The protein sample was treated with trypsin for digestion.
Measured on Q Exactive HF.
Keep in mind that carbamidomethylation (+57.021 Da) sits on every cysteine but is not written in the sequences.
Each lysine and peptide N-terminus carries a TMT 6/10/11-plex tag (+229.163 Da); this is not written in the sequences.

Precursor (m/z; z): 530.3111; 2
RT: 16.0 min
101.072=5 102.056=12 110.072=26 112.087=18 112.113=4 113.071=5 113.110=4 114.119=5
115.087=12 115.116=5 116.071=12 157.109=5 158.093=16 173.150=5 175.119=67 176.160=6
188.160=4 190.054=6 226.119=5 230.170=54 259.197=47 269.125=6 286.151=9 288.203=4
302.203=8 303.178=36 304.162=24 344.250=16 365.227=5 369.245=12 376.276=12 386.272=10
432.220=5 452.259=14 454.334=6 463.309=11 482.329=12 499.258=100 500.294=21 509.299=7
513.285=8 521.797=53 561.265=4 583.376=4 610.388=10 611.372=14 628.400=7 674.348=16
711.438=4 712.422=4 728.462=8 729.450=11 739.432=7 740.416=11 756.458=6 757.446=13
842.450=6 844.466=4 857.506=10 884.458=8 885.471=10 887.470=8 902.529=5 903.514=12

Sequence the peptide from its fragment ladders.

The neutral mass is 1058.608 Da for the 2+ precursor at m/z 530.3111.

Here is the y series, read from the C-terminus and starting from water plus a proton (19.018):
y1 175.119: +156.101 = R
y2 304.162: +129.043 = E
y(n) 432.220: +128.058 = a mass that would fit Q, or A + G
y(n) 561.265: +129.045 = E
y(n) 674.348: +113.083 = L/I
Step from the final y ion to the whole peptide (MH+): 385.27 = R with the terminal +229.16

The b ions, taken from the N-terminus, build up from a proton (1.007):
b1 386.272: +385.265 = R with the terminal +229.16
b3 628.400: +242.128 = a mass that would fit E + L/I
b(n) 756.458: +128.058 = a mass that would fit Q, or A + G
The last b ion falls 285.15 short of MH+ minus water, which corresponds to a mass that would fit E + R, or V + W

Reading, N- to C-terminus: RLE[128.058]ER (unresolved stretches are given as masses). Each L may be isoleucine.

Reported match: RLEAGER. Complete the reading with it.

128.058 Da is AG, whose residues add up to 128.059.
Its calculated mass is 1058.604 Da, and the precursor gives 1058.608.

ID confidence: 0.98
Annotation: imm. E = 102.06, imm. R-NH3 = 112.09, y1-H2O = 157.11, y1-NH3 = 158.09, y1 = 175.12, whole tag = 230.17, y2-H2O = 286.15, y2 = 304.16, b1 = 386.27, y4 = 432.22, b2-NH3 = 482.33, p-NH3++ = 521.80, y5 = 561.27, b3-H2O = 610.39, b3-NH3 = 611.37, b3 = 628.40, y6 = 674.35, a5 = 728.46, b5-NH3 = 739.43, b5 = 756.46